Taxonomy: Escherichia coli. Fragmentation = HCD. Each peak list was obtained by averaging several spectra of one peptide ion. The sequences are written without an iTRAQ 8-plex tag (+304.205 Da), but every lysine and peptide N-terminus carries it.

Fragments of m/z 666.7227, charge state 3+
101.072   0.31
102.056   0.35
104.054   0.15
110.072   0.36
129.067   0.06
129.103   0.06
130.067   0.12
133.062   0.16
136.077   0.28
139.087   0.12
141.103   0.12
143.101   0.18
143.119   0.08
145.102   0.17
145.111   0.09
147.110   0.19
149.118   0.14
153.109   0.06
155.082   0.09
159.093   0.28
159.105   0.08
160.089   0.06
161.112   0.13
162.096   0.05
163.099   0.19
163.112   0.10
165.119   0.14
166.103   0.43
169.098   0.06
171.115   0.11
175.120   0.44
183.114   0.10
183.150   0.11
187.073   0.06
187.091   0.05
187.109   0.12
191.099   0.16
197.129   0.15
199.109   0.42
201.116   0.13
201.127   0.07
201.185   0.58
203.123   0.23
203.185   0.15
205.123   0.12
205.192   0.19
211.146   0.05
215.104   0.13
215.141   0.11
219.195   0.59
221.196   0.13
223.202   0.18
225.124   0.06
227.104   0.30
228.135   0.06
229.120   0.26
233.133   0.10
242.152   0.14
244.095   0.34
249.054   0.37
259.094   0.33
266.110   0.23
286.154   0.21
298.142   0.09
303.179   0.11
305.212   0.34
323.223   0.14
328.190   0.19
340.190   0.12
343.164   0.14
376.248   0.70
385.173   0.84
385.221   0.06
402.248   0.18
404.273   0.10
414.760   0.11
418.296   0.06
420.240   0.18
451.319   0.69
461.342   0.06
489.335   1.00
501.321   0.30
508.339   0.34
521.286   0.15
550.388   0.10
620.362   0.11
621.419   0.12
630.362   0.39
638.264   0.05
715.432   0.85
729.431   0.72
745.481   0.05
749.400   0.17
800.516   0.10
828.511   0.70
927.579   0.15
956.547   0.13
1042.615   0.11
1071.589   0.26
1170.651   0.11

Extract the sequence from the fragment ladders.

The 3+ precursor ion, m/z 666.7227, has neutral mass 1997.146 Da.

y series, read from the C-terminus, starting from water plus a proton (19.018):
y1 175.120: +156.102 = R
y2 303.179: +128.059 = Q
y3 402.248: +99.069 = V
y4 501.321: +99.073 = V
y5 630.362: +129.041 = E
y6 729.431: +99.069 = V
y8 956.547: +227.116 = possibly L/I + N, or Q + V
y9 1071.589: +115.042 = D
Step from the final y ion to the whole peptide (MH+): 926.56 = residues left unassigned

b series read N-terminus first; origin at a proton (1.007):
b1 376.248: +375.241 = A with the terminal +304.21
b2 489.335: +113.087 = L/I
b4 715.432: +226.097 = possibly E + P
b5 828.511: +113.079 = L/I
b6 927.579: +99.068 = V
b7 1042.615: +115.036 = D

Result: AL<gap 226.097>LVD<gap 227.116>VEVVQR, incomplete where a mass is shown. Read L as L or I.

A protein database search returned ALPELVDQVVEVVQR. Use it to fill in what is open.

PE accounts for the 226.097 gap (calc. 226.095).
QV accounts for the 227.116 gap (calc. 227.127).
Calculated mass 1997.146 Da; observed 1997.146 Da.

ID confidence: 99%
Peak labels: 489.335 (b(2)), 715.432 (b(4)), 729.431 (y(6)), 828.511 (b(5)), 376.248 (b(1)), 175.120 (y(1)), 630.362 (y(5)), 102.056 (imm. E), 305.212 (whole tag), 101.072 (imm. Q), 501.321 (y(4)), 1071.589 (y(9)), 286.154 (y(2)-NH3), 328.190 (int LVD), 402.248 (y(3)), 927.579 (b(6)), 343.164 (int VDQ), 956.547 (y(8)), 340.190 (int LPE), 1170.651 (b(8)), 303.179 (y(2)), 1042.615 (b(7)), 414.760 (y(7) 2+), 800.516 (a(5)), 461.342 (a(2)), 385.221 (y(3)-NH3)